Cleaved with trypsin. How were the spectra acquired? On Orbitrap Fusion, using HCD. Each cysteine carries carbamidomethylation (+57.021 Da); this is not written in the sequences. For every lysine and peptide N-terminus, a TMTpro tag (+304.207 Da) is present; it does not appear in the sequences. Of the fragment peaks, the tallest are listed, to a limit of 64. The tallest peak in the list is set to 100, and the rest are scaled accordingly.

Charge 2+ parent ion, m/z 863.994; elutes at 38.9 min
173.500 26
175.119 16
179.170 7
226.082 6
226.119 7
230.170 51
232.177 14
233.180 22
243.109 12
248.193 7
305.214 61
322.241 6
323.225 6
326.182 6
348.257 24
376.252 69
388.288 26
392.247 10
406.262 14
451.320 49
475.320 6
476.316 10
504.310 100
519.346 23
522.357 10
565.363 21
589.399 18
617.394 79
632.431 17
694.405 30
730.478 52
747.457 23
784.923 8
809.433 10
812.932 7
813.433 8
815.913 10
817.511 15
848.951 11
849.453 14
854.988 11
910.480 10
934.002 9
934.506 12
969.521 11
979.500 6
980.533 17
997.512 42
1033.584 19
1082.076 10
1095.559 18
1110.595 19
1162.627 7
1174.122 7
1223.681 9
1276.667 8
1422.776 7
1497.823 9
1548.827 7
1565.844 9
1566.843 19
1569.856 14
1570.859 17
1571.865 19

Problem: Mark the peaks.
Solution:
mz,ion
451.320,y1 +K
565.363,y2 +N
694.405,y3 +E
809.433,y4 +D
910.480,y5 +T
997.512,y6 +S
1110.595,y7 +I
1223.681,y8 +I
376.252,b1 +A
504.310,b2 +Q
617.394,b3 +I
730.478,b4 +I
817.511,b5 +S
1033.584,b7 +TD
1162.627,b8 +E
1276.667,b9 +N
979.500,y6-18
348.257,a1
476.316,a2
589.399,a3
854.988,precursor-18(2+)
305.214,whole tag

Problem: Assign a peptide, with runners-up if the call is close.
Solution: AQIISTDENK
Estimated confidence: high
Close rivals: none in contention

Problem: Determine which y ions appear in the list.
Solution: y1, y2, y3, y4, y5, y6, y7 and y8.